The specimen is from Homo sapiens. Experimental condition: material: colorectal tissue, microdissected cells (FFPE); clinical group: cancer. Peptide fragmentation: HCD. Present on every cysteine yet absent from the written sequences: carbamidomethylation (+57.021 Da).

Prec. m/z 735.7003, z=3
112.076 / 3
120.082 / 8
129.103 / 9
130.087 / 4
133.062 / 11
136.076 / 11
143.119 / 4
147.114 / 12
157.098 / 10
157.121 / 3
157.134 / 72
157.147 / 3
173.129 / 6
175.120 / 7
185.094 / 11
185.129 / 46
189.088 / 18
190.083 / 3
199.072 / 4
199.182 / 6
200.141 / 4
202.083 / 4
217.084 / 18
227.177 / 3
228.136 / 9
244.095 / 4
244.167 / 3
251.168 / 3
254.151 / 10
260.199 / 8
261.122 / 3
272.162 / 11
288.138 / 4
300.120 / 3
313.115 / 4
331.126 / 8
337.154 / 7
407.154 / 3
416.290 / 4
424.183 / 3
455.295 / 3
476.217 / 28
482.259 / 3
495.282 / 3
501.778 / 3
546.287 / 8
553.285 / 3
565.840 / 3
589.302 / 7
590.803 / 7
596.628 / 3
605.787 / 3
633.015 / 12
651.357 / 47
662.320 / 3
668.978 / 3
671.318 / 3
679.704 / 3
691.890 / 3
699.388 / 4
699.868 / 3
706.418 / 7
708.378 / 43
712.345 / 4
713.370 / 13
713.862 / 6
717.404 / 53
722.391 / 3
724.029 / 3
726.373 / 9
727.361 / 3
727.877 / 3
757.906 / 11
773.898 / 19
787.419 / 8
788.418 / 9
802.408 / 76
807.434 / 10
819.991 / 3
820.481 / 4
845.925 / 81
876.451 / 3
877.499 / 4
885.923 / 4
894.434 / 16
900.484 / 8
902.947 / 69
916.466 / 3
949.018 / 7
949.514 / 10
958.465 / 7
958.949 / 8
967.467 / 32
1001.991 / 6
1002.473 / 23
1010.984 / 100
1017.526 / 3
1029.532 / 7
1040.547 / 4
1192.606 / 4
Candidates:
1) ALSENSGMNPIQTMTEVRAR [firm, 99%]
Modifications: none
Elemental formula: C89H153N29O32S2
Precursor error: +5.1 ppm
Share of listed intensity explained: 62%
Cleavages seen: 12 of 19
Taxon: Homo sapiens
Measured neutral mass: 2204.079 Da
Ions assigned: [(175.12, "y1"), (251.17, "y4²⁺"), (482.26, "y8²⁺"), (546.29, "y9²⁺"), (651.36, "y11²⁺"), (708.38, "y12²⁺"), (773.90, "y13²⁺"), (802.41, "y14²⁺"), (845.93, "y15²⁺"), (902.95, "y16²⁺"), (967.47, "y17²⁺"), (1010.98, "y18²⁺"), (185.13, "b2"), (272.16, "b3"), (699.87, "y12-NH3²⁺"), (894.43, "y16-NH3²⁺"), (958.47, "y17-H2O²⁺"), (958.95, "y17-NH3²⁺"), (1002.47, "y18-NH3²⁺"), (254.15, "b3-H2O"), (157.13, "a2"), (244.17, "a3"), (189.09, "internal-SE-CO"), (199.07, "internal-SE-H2O"), (202.08, "internal-NS"), (217.08, "internal-SE"), (244.10, "internal-EN"), (313.12, "internal-SEN-H2O"), (331.13, "internal-SEN")]